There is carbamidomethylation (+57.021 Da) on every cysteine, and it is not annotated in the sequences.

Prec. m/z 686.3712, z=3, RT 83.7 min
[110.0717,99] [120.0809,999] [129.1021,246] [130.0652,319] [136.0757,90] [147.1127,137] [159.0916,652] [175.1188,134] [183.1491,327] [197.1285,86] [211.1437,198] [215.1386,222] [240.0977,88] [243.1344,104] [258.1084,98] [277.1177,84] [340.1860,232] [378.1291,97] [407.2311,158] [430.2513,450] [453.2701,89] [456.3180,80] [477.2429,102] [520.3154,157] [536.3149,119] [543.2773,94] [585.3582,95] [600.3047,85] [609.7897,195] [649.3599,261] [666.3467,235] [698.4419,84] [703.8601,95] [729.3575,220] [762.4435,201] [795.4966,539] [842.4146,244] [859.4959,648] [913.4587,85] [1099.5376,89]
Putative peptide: EQIKLDEGWVPLEIM(+15.99)IK
Probability correct: 99%
Modified residues: oxidation on M15
Theoretical neutral mass: 2056.0915 Da
Error: +0.1 ppm
Intensity explained: 52%
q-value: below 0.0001
From protein: Lupus La protein (SSB, P05455)
Taxon: Homo sapiens
What each peak is:
- y1 +K, 147.11
- y3 +M(+15.99)I, 407.23
- y4 +I, 520.32
- y5 +E, 649.36
- y6 +L, 762.44
- y7 +P, 859.50
- y7^2, 430.25
- b2 +EQ, 258.11
- b8, 913.46
- b9 +W, 1099.54
- y1-H2O, 129.10
- y4-CH4SO, 456.32
- y5-CH4SO, 585.36
- y6-CH4SO, 698.44
- y7-CH4SO, 795.50
- b2-H2O, 240.10
- int(PLE), 340.19
- int(PLEI), 453.27
- int(PLEIM(+15.99)), 600.30
- imm. W, 159.09

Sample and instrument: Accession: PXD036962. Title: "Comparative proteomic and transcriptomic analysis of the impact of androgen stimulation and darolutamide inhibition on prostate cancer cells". The specimen is from Homo sapiens. Sample details: strain: VCaP; material: prostate cancer cell line. The proteins had been digested by trypsin. Tandem mass spectra were obtained on Q Exactive Plus by means of HCD fragmentation.